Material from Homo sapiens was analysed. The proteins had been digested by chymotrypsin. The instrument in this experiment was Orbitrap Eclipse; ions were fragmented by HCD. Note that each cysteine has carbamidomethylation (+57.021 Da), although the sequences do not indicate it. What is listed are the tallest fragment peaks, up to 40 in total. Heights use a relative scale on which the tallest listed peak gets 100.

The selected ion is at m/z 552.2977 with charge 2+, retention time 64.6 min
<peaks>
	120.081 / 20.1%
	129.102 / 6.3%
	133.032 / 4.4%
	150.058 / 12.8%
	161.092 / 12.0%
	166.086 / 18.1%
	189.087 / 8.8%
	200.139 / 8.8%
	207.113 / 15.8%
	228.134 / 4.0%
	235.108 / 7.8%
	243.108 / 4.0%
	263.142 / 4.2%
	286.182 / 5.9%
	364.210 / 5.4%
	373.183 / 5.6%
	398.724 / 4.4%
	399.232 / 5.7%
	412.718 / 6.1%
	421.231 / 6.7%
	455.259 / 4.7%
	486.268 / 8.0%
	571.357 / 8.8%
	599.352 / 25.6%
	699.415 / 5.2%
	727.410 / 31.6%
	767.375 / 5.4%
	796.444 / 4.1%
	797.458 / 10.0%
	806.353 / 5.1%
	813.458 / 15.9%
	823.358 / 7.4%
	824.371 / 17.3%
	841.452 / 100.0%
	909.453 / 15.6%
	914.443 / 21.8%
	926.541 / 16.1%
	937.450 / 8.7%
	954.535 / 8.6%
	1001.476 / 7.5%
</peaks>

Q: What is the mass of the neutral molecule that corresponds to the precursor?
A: Neutral mass: 1102.581 Da; formula: (m/z − 1.00728) × 2.

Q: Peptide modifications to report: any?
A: Negative.

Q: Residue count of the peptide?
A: It contains 9 residues.

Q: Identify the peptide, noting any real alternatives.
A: SERLIQNIM
Certainty: confident

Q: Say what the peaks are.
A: 841.452: b7+, 727.410: b6+, 599.352: b5+, 926.541: a8+, 813.458: a7+, 150.058: y1+, 189.087: a2+, 200.139: int(NI-CO), 571.357: a5+, 954.535: b8+, 486.268: b4+, 421.231: b7++, 412.718: b7-NH3++, 373.183: b3+, 364.210: b6++, 699.415: a6+, 263.142: y2+, 243.108: int(QN), 228.134: int(NI)

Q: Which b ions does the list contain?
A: b3, b4, b5, b6, b7 and b8.

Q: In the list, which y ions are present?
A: y1 and y2.

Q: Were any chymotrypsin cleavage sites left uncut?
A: 1: after L4.

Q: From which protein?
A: Cysteine desulfurase (NFS1, Q9Y697), residues 326 to 334.